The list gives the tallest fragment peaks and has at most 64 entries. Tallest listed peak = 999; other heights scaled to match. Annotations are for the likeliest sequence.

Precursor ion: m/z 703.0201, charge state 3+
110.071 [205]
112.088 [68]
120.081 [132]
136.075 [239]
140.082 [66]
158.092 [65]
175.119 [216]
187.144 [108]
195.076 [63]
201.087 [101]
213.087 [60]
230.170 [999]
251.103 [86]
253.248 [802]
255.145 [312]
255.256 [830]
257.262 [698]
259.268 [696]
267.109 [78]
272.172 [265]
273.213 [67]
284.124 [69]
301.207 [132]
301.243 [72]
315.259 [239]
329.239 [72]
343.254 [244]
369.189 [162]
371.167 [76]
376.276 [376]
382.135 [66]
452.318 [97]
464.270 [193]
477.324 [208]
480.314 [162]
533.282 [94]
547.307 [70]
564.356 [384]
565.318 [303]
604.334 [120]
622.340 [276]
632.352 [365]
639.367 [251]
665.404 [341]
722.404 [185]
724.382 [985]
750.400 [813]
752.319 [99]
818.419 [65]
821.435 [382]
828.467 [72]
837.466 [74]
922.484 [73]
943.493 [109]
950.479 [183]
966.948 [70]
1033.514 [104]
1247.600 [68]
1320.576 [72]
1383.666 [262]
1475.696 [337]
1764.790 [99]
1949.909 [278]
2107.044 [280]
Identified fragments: none
Match: no confident match
Measured neutral mass: 2106.038 Da

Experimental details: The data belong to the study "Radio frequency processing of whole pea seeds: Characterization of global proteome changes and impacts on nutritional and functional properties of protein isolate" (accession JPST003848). Sample species: Lathyrus oleraceus subsp. oleraceus. Sample details: material: seed protein isolate. Peptides were generated by digestion with trypsin. Run on Q Exactive.